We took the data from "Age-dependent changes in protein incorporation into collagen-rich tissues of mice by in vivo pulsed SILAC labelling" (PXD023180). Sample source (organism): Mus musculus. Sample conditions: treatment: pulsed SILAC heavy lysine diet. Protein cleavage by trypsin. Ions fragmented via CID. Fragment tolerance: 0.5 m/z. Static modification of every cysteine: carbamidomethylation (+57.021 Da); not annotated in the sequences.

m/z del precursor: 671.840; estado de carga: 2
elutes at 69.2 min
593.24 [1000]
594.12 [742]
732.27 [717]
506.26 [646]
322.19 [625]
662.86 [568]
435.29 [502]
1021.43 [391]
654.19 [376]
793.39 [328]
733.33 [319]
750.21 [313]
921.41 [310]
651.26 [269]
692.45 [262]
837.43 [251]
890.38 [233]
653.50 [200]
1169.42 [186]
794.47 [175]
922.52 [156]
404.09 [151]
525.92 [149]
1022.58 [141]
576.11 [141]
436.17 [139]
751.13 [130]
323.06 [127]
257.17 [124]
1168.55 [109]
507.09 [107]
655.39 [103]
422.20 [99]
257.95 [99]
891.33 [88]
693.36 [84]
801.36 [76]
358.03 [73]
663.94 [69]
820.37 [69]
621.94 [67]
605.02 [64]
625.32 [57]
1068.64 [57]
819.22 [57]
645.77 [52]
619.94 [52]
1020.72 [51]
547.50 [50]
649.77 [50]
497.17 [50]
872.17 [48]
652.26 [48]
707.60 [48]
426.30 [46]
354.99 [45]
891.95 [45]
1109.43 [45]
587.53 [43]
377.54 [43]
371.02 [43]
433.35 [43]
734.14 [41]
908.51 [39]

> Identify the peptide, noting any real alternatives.
[Carbamyl]-GSSFQTVSALFR
Posterior probability: 0.85
Other contenders: something unlisted - 0.15

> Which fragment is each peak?
322.19  y2
435.29  y3
506.26  y4
593.24  y5
692.45  y6
793.39  y7
921.41  y8
1068.64  y9
621.94  y11^2+
422.20  b4
651.26  b6
750.21  b7
837.43  b8
908.51  b9
1021.43  b10
1168.55  b11
525.92  y9-H2O^2+
257.17  b3-H2O
404.09  b4-H2O
732.27  b7-H2O
819.22  b8-H2O
820.37  b8-NH3
890.38  b9-H2O
662.86  p-H2O^2+
436.17  y3 iso1
507.09  y4 iso1
652.26  b6 iso1
693.36  y6 iso1
733.33  b7-H2O iso1
751.13  b7 iso1
794.47  y7 iso1
922.52  y8 iso1
1022.58  b10 iso1